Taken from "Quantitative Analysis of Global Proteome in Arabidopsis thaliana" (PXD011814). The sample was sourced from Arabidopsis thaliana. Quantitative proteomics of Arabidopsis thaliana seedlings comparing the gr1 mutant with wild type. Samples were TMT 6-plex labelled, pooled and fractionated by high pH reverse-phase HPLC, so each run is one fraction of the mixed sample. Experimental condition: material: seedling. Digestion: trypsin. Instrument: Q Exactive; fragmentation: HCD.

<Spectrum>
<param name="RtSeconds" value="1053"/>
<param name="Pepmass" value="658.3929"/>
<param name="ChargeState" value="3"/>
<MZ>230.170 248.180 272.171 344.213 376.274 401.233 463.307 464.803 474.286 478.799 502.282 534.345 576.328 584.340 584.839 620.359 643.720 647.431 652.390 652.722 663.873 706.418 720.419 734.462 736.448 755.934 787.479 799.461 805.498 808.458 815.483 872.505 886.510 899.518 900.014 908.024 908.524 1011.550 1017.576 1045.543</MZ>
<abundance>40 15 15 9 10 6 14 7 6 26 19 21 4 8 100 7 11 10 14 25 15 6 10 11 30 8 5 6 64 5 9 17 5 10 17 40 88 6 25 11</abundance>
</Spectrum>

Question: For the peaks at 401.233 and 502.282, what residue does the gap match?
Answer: They sit 101.049 apart, and that matches threonine (T) (residue mass 101.048).

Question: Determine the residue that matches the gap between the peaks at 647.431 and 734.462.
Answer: The distance between the peaks is 87.031, which fits the residue mass of serine (S), 87.032.

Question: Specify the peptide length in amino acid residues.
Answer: Residue count: 13.

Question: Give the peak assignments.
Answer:
y(1)	376.27
y(2)	463.31
y(3)	534.35
y(4)	647.43
y(5)	734.46
y(6)	805.50
y(8)	1017.58
y(10)(2+)	736.45
y(12)(2+)	815.48
b(1)	344.21
b(2)	401.23
b(3)	502.28
b(5)(2+)	478.80
b(7)(2+)	584.84
b(8)(2+)	620.36
b(9)(2+)	663.87
b(10)(2+)	720.42
b(11)(2+)	755.93
y(6)-H2O	787.48
b(7)-NH3(2+)	576.33
a(3)	474.29
prec-H2O(3+)	652.39
prec-NH3(3+)	652.72
intact tag	230.17

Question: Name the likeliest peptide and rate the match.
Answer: (+229.16)-NGTPK(+229.16)PDASIASK(+229.16)
Assignment confidence: high

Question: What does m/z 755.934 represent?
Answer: m/z 755.934 is b(11)(2+): the first 11 residues (NGTPKPDASIA), charge 2+.

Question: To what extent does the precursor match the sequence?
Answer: theoretical_mz=658.3927; error=+0.4 ppm.

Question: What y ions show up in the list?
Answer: y1, y2, y3, y4, y5, y6, y8, y10 and y12.

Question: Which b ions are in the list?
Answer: b1, b2, b3, b5, b7, b8, b9, b10 and b11.